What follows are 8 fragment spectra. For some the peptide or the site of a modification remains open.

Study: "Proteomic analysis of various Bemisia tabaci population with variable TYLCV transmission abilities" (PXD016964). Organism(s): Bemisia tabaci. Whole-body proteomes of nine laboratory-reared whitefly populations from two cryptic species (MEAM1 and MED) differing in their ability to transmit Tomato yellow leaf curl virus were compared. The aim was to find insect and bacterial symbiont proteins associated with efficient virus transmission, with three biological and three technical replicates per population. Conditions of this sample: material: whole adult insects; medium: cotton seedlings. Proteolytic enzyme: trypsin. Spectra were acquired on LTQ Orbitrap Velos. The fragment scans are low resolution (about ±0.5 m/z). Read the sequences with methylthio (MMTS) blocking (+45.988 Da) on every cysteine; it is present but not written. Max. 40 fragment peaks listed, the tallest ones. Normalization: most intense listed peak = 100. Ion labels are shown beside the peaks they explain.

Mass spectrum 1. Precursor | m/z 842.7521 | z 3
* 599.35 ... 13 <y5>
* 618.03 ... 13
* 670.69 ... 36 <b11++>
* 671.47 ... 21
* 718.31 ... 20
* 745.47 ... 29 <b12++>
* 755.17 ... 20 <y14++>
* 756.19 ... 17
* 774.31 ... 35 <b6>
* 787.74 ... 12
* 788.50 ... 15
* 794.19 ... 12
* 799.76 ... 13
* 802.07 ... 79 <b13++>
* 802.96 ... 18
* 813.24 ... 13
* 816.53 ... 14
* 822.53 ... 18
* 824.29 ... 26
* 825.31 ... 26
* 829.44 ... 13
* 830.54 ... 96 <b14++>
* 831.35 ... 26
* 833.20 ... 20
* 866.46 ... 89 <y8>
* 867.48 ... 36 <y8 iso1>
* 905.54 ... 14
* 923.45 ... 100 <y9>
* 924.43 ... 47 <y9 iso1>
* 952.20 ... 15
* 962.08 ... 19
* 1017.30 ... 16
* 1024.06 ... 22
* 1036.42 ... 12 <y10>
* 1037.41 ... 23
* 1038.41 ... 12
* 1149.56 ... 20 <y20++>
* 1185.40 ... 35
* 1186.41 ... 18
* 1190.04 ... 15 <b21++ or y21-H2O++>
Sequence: KVCSYFKDPLICIGPVASDHIK via the M+1 peak (confidence 90%)
Modifications: only the fixed ones; Theoretical neutral mass: 2524.2351 Da; Measured neutral mass: 2525.234 Da (M+1 peak)

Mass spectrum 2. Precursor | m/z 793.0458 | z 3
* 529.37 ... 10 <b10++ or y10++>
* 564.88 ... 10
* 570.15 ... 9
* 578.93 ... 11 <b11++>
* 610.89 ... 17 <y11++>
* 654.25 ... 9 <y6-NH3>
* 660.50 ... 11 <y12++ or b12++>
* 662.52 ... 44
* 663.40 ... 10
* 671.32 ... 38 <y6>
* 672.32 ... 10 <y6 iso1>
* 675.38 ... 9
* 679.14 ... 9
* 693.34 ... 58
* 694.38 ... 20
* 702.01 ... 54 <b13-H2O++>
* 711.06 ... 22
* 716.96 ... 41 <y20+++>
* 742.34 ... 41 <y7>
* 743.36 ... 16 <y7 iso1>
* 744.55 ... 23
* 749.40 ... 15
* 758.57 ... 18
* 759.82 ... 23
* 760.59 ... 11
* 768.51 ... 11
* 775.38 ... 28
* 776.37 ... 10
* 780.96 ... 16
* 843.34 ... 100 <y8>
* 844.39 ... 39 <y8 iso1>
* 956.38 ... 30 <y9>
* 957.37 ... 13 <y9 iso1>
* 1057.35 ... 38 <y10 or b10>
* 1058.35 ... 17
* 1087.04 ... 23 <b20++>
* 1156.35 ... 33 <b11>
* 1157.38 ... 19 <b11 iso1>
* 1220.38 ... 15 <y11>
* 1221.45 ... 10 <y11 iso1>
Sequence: IDNSNRNDAGVYTITASNEHGK via the M+1 peak (confidence 85%)
Modifications: none; Theoretical neutral mass: 2375.1102 Da; Measured neutral mass: 2376.116 Da (M+1 peak)

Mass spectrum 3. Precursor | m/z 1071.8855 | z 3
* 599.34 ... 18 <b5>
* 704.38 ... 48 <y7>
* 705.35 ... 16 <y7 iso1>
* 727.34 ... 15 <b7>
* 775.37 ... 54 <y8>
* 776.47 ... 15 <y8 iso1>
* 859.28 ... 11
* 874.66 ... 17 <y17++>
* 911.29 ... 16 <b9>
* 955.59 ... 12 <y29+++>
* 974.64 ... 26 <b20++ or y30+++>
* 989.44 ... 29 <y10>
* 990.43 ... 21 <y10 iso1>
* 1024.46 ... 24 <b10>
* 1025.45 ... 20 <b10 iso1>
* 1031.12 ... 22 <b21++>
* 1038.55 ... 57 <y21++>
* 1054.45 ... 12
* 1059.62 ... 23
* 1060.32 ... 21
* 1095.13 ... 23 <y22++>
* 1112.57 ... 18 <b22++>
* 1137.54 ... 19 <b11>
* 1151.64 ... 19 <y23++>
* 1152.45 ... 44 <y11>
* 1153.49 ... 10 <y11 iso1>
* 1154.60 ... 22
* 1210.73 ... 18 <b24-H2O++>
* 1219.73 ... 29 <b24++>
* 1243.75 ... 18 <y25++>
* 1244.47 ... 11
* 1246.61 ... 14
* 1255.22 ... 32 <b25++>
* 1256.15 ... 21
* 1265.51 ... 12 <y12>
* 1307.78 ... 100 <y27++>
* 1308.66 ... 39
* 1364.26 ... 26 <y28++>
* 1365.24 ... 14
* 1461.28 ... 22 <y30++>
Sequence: YQGHIGAALILGGVDSNGSHLYTIAPQGSTSK via the M+1 peak (confidence 90%)
Modifications: none; Theoretical neutral mass: 3211.6262 Da; Measured neutral mass: 3212.635 Da (M+1 peak)

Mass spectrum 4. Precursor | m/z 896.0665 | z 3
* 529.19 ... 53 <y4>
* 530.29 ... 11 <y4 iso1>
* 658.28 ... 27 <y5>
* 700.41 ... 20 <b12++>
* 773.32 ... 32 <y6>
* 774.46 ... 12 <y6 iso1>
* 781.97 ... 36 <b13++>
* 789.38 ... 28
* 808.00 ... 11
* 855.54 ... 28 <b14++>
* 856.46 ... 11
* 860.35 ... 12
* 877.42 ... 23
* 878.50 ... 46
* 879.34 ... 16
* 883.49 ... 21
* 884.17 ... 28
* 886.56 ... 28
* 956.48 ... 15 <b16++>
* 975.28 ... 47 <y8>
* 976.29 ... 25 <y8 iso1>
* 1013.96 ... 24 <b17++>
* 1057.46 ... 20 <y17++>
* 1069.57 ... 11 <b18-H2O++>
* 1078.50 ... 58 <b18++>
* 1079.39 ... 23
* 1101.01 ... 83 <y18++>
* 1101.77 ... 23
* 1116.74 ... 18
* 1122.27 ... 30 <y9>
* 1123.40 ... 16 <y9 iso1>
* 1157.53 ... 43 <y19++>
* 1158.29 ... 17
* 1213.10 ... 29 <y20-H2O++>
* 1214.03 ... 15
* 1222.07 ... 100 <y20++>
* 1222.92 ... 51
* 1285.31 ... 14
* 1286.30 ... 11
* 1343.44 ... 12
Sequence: IQEISNQDDRAEYFSDDEPEQR via the M+2 peak (confidence 99%)
Modifications: none; Theoretical neutral mass: 2683.1634 Da; Measured neutral mass: 2685.178 Da (M+2 peak)

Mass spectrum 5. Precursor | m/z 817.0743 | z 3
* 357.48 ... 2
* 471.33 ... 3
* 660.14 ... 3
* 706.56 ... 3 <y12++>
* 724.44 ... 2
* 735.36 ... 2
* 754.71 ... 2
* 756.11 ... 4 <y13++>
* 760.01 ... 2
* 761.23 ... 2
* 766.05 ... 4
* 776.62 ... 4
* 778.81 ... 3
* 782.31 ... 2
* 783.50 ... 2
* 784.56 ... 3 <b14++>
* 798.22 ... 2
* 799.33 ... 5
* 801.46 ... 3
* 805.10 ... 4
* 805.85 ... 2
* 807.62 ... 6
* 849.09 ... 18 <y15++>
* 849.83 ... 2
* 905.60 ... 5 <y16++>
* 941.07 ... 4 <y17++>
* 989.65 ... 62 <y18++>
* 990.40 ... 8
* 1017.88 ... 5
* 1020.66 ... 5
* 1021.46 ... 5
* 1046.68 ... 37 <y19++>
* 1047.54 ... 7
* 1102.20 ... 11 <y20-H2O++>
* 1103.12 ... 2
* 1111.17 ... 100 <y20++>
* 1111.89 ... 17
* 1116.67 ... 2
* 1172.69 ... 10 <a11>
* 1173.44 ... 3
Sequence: NIENPAIADVYTEHSYTVNVAK via the M+1 peak (confidence 85%)
Modifications: none; Theoretical neutral mass: 2447.1969 Da; Measured neutral mass: 2448.201 Da (M+1 peak)

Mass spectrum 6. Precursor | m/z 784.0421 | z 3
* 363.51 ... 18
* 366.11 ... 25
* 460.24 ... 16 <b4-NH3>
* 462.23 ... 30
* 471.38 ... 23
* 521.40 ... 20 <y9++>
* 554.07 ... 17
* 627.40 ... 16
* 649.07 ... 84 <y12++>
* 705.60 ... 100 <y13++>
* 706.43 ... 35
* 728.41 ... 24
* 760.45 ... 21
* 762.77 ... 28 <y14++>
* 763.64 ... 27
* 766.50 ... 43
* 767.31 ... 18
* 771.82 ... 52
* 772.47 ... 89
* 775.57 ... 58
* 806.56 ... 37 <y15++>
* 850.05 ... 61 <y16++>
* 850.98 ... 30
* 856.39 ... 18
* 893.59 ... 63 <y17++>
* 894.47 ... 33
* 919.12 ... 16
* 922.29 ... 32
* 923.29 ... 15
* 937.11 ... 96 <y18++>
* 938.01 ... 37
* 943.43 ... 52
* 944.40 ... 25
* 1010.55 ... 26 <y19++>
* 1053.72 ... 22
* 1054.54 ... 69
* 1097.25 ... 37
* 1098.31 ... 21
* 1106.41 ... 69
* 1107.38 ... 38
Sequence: QNSFSSSSDLPSAPVDTSNRPR via the M+1 peak (confidence 95%)
Modifications: none; Theoretical neutral mass: 2348.0993 Da; Measured neutral mass: 2349.104 Da (M+1 peak)

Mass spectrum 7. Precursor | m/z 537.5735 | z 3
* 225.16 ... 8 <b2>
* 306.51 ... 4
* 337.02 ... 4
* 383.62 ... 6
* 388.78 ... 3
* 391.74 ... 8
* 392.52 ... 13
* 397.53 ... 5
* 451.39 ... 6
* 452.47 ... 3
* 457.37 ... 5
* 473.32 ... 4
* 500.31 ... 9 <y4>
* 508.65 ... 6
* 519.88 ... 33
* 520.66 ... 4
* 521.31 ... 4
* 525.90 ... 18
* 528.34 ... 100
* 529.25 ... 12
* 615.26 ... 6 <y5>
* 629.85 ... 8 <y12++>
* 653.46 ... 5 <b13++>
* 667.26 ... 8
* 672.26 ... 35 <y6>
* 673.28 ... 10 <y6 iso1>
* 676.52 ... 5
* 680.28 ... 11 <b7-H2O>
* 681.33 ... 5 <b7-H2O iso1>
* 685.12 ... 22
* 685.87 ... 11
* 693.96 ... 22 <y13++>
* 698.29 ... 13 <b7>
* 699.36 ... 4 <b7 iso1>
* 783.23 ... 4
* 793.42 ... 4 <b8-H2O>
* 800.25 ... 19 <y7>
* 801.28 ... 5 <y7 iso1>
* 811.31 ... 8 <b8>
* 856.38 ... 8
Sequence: SHQNSGSIQGN(deam)GHMR (confidence 98%)
Modifications: deamidation on N11; Theoretical neutral mass: 1609.7016 Da; Measured neutral mass: 1609.699 Da

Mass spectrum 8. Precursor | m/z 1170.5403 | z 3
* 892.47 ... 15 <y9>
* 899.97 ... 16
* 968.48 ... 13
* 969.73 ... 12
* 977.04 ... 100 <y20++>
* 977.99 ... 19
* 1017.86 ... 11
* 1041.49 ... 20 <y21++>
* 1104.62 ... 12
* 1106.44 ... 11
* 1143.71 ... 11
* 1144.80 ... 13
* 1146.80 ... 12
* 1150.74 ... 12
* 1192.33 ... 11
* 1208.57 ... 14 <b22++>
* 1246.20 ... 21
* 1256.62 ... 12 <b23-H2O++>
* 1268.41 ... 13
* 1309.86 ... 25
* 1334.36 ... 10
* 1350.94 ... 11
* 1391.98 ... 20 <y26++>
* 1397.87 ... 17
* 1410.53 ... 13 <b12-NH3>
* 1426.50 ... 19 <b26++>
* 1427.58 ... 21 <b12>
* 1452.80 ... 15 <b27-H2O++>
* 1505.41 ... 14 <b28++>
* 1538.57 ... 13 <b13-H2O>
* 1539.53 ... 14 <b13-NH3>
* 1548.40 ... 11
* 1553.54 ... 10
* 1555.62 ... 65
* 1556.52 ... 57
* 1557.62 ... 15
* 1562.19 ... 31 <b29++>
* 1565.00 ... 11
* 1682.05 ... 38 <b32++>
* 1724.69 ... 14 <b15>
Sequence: VVLNN(deam)GEYEFNFEPASQNAGFSNSFSASNPAAK via the M+1 peak (confidence 35%) or VVLNNGEYEFN(deam)FEPASQNAGFSNSFSASNPAAK via the M+1 peak (confidence 15%) or VVLN(deam)NGEYEFNFEPASQNAGFSNSFSASNPAAK via the M+1 peak (confidence 5%)
Measured neutral mass: 3508.599 Da (M+1 peak)